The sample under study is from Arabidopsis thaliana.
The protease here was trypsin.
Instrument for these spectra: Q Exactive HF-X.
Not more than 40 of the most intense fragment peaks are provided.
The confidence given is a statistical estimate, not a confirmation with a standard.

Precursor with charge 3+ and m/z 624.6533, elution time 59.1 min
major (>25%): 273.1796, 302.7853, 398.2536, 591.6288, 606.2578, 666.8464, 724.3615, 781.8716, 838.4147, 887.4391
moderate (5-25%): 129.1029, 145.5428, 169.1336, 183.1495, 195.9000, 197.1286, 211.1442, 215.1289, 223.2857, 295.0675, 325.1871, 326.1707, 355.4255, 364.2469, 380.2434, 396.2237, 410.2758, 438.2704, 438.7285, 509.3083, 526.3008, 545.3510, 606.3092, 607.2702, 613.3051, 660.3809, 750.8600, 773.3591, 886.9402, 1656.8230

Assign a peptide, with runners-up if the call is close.
1. VPLDDNQTITDDTRIR | 99%

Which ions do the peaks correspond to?
169.1336 [a2] | 197.1286 [b2] | 273.1796 [y4 2+] | 326.1707 [internal-PLD] | 438.7285 [y7 2+] | 545.3510 [y4] | 591.6288 [y15 3+] | 660.3809 [y5] | 666.8464 [y11 2+] | 724.3615 [y12 2+] | 773.3591 [y13-NH3 2+] | 781.8716 [y13 2+] | 838.4147 [y14 2+] | 886.9402 [y15 2+] | 887.4391 [y15 2+ M+1]